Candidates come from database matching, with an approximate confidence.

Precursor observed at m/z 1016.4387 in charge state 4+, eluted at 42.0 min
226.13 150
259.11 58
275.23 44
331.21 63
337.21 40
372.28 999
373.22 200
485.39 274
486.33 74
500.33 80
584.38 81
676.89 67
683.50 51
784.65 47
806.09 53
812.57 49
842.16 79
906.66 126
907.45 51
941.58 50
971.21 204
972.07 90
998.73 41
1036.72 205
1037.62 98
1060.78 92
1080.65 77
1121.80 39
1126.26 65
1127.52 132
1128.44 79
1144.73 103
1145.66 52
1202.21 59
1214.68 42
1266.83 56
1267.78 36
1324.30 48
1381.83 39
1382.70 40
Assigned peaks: y_2 +QK = 275.23, y_3 +P = 372.28, y_4 +I = 485.39, y_5 +V = 584.38, y_6 +V = 683.50, y_7 +E = 812.57, y_8 +E = 941.58, y_10 +GE = 1127.52, y_11 +S = 1214.68, b_3 +KMA = 331.21, b_16++ = 906.66, b_17++ +E = 971.21, b_18++ +M = 1036.72, b_20++ +SE = 1144.73, b_21++ +D = 1202.21, b_22++ +E = 1266.83, b_23++ +D = 1324.30, b_24++ +D = 1381.83, y_3 M+1 = 373.22, y_4 M+1 = 486.33, y_10 M+1 = 1128.44
Interpretation: KMAPPPKEVEEDSEDEEMSEDEDDSSGEEEVVIPQK
Assignment confidence: 99%
Mods: none | Monoisotopic mass: 4061.7253 Da | Mass error: +0.1 ppm | Bonds covered: 18 of 35 | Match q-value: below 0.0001 | Protein's organism: Mus musculus | Order taken from the database: K1-A3, P4-E16, S19-E20, G27-E28, Q35-K36

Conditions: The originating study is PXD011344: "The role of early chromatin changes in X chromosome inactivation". Origin (species): Mus musculus. Sample conditions: strain: TX1072 female embryonic stem cell line or derived clone; material: embryonic stem cell nuclear extract; extract: anti-FLAG immunoprecipitation, on-bead digest. The proteins underwent trypsin digestion. MS instrument: Orbitrap Fusion | fragmentation: HCD. The fragment scans are low resolution (about ±0.5 m/z).